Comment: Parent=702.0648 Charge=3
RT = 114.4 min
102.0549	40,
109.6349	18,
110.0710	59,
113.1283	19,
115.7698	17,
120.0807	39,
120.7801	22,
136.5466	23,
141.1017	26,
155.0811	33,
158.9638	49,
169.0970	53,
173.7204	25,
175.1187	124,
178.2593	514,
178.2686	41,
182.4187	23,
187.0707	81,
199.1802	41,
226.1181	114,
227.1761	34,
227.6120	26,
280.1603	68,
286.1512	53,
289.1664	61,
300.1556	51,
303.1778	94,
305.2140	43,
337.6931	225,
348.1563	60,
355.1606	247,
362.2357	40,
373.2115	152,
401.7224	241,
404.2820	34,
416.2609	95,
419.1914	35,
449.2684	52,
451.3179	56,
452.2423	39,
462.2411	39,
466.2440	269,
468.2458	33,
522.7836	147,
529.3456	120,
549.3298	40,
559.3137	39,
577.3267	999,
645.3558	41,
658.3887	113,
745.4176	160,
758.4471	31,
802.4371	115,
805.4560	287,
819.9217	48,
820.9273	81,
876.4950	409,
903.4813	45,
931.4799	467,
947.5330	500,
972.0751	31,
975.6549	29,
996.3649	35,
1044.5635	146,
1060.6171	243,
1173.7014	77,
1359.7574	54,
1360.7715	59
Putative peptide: [TMTpro]-GSQPAGELLAAFELIQR, confident
Modified residues: a TMTpro tag on the N-terminus
Chemical formula: C88[13C]7H155N23[15N]2O28
Calculated monoisotopic mass: 2103.1649 Da
Precursor error: +3.6 ppm
Matched intensity: 68%
Bonds covered: 15 of 16
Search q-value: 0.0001
From protein: Dysferlin (Dysf, Q9ESD7)
Location: 1273-1289
Precursor neutral mass: 2103.173 Da
Matched peaks: 175.12: y1, 303.18: y2, 416.26: y3, 529.35: y4, 658.39: y5, 805.46: y6, 876.50: y7, 947.53: y8, 1060.62: y9, 1173.70: y10, 1359.76: y12, 362.24: b1, 449.27: b2, 577.33: b3, 745.42: b5, 802.44: b6, 931.48: b7, 1044.56: b8, 286.15: y2-17, 559.31: b3-18, 549.33: a3, 903.48: a7, 141.10: internal-PA-28, 169.10: internal-PA, 187.07: internal-GE, 199.18: internal-LL-28, 226.12: internal-QP, 227.18: internal-LL, 300.16: internal-GEL, 348.16: internal-AFE, 355.16: internal-PAGE, 419.19: internal-AAFE, 468.25: internal-PAGEL, 102.05: imm. E, 120.08: imm. F, 305.21: tag ion, 1360.77: y12 iso1

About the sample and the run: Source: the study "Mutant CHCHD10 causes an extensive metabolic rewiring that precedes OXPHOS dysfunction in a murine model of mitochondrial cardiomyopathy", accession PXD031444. This one is from Mus musculus. Sample details: material: heart. Digestion of the proteins employed trypsin. The peptide ions were fragmented by HCD; the mass spectrometer was Orbitrap Fusion Lumos.